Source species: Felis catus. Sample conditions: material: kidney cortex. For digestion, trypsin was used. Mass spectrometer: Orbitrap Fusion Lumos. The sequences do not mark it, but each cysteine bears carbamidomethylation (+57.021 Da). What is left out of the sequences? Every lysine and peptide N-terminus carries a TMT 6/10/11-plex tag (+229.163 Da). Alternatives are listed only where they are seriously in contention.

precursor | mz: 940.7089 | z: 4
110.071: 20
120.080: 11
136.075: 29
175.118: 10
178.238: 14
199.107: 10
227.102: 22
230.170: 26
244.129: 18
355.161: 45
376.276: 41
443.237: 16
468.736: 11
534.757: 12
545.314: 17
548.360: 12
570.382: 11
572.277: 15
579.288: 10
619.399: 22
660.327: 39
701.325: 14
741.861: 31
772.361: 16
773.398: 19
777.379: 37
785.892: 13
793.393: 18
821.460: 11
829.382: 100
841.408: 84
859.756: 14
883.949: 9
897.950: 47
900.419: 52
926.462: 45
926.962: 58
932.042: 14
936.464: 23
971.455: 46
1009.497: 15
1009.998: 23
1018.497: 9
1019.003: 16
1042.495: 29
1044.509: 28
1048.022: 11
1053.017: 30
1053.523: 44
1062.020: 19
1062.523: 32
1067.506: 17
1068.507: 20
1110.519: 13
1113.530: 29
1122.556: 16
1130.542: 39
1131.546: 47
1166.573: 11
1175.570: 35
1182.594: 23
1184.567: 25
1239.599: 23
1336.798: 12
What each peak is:
| m/z | ion |
|---|---|
| 110.071 | immonium H |
| 120.080 | immonium F |
| 136.075 | immonium Y |
| 175.118 | y1 |
| 199.107 | internal-PE-CO |
| 227.102 | internal-PE |
| 230.170 | intact tag |
| 355.161 | internal-PEQ |
| 443.237 | y5 |
| 572.277 | y6 |
| 660.327 | b9^2 |
| 701.325 | y7 |
| 741.861 | b10^2 |
| 772.361 | y8 |
| 777.379 | b11^2 |
| 793.393 | b5 |
| 829.382 | y9 |
| 841.408 | b12^2 |
| 897.950 | b13^2 |
| 900.419 | y10 |
| 926.462 | b14^2 |
| 926.962 | b14^2+i |
| 971.455 | y11 |
| 1009.497 | b16-H2O^2 |
| 1009.998 | b16-NH3^2 |
| 1018.497 | b16^2 |
| 1019.003 | b16^2+i |
| 1042.495 | y12 |
| 1053.017 | b17-H2O^2 |
| 1053.523 | b17-H2O^2+i |
| 1062.020 | b17^2 |
| 1062.523 | b17^2+i |
| 1113.530 | y13 |
| 1182.594 | b8 |
| 1184.567 | y14 |
Proposed peptides:
- DYLGDFIEHYAQLGPSSPEQVAAAAAGAEEGGGPR (very strong)
Modified residues: only the fixed ones; Error: +1.3 ppm; Share of listed intensity explained: 67%; Backbone bonds with an ion: 21 of 34; Species: Felis catus; Stretches of unproven order: D1-D5, F6-E8, P15-S16, P18-V21, G31-P34